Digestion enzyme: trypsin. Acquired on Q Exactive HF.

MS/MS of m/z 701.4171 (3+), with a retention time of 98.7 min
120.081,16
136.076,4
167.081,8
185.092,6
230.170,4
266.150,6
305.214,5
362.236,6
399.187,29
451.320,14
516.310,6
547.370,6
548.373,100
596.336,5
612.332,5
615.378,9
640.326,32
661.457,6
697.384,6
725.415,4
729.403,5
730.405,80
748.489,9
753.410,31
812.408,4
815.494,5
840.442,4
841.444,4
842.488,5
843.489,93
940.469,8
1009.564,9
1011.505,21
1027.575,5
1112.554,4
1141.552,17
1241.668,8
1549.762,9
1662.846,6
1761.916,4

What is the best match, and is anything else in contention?
[TMTpro]-GPGVDLPSVDLSLPK[TMTpro] (firm)

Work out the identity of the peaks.
internal PS-H2O 167.08, internal PS 185.09, tag ion 305.21, b1 362.24, internal PSVD 399.19, y1 451.32, b3 516.31, y2 548.37, b4 615.38, y3 661.46, b5 730.41, y4 748.49, a6 815.49, b6 843.49, b8-H2O 1009.56, b8 1027.58, b10 1241.67

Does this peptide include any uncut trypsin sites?
No, none.

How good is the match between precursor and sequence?
Expected m/z 701.4166; deviation +0.7 ppm.

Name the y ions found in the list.
y1, y2, y3 and y4.

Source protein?
AHNAK nucleoprotein (Ahnak, A0ABK0LFP9), residues 5084 to 5098.